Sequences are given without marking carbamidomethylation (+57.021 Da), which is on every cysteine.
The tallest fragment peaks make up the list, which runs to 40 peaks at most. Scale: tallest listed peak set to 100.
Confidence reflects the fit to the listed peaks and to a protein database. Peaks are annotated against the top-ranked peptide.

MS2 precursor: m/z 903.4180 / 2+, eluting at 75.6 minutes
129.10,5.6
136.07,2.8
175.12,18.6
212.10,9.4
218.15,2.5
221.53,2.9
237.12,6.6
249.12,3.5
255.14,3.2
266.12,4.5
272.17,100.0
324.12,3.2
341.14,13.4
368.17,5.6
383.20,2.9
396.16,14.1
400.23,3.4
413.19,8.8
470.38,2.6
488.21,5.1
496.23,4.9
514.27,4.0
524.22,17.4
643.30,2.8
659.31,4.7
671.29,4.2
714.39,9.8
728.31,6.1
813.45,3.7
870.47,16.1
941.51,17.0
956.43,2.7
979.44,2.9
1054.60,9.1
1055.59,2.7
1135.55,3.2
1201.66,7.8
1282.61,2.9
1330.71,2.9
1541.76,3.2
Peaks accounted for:
  175.12 y1 +R
  272.17 y2 +P
  979.44 y9
  1135.55 y11 +GV
  1282.61 y12 +F
  396.16 b3 +(-17.03)-QFH
  524.22 b4 +Q
  671.29 b5 +F
  728.31 b6 +G
  956.43 b8 +VE
  255.14 y2-NH3
  368.17 a3
  496.23 a4
  643.30 a5
  266.12 int(HQ)
  413.19 int(FHQ)
Possible identities:
1. (-17.03)-QFHQFGVESFGTADPR (0.90)
Chemical formula: C82H112N22O25 | Mass error: +2.5 ppm | Matched intensity: 58% | Protein: Histidine--tRNA ligase (hisS, A0A0K2GJW2) | Residues whose order the peaks leave open: Q1-H3, S9-D14

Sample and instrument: Material from Nitrospira moscoviensis was analysed. Sample details: run type: fraction series; strain: M-1; genome: NZ_CP011801.1; material: cells; medium: NOB mineral salts medium with nitrite; setting: membrane bioreactor, steady state; extract: soluble protein fraction, high pH reversed-phase fractionated; fraction: high pH fraction 6. Peptides were produced with trypsin as the protease. MS/MS acquired on Q Exactive.